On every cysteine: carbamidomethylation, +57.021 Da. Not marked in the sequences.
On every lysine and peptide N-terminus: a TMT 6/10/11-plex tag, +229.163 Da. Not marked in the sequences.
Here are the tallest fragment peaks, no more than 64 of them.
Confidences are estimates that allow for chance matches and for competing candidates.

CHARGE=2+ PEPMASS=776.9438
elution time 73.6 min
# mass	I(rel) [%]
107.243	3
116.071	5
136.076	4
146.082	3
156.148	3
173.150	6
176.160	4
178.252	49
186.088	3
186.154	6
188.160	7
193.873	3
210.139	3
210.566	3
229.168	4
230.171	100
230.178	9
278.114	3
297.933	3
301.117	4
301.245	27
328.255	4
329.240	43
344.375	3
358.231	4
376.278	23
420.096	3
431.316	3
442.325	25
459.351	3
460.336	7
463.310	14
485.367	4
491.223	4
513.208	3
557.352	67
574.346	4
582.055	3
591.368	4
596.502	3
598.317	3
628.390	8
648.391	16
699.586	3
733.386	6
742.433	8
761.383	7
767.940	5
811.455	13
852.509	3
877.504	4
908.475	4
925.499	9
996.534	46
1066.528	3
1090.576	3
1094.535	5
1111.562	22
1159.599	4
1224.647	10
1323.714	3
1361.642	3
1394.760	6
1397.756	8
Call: VLN[Deamidated]ANYGQSK
Probability correct: 0.99
Molecular formula: C63[13C]8H115N15[15N]2O21 | Bonds covered: 9 of 9 | Protein: Catalase-peroxidase (katG, Q24YU1)
Fragment assignments: y1 +K = 376.28; y2 +S = 463.31; y3 +Q = 591.37; y4 +G = 648.39; y5 +Y = 811.46; y6 +N = 925.50; y7 +A = 996.53; y8 +N[Deamidated] = 1111.56; y9 +L = 1224.65; b1 +V = 329.24; b2 +L = 442.33; b3 +N[Deamidated] = 557.35; b4 +A = 628.39; b5 +N = 742.43; b8 +YGQ = 1090.58; y3-NH3 = 574.35; y6-NH3 = 908.48; y8-NH3 = 1094.54; b9-H2O = 1159.60; a1 = 301.25; precursor-H2O++ = 767.94; int. AN = 186.09; int. NY = 278.11; int. N[Deamidated]AN = 301.12; imm. Y = 136.08; whole tag = 230.17

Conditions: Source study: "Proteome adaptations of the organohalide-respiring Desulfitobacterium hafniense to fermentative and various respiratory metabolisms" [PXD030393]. The biological source of the sample is Desulfitobacterium hafniense DCB-2. Sample conditions: strain: DCB-2; material: cells; extract: OFF-Gel peptide fraction; fraction: 06. Digestion of the proteins employed trypsin. Spectra from Orbitrap Fusion Lumos, fragmentation method HCD.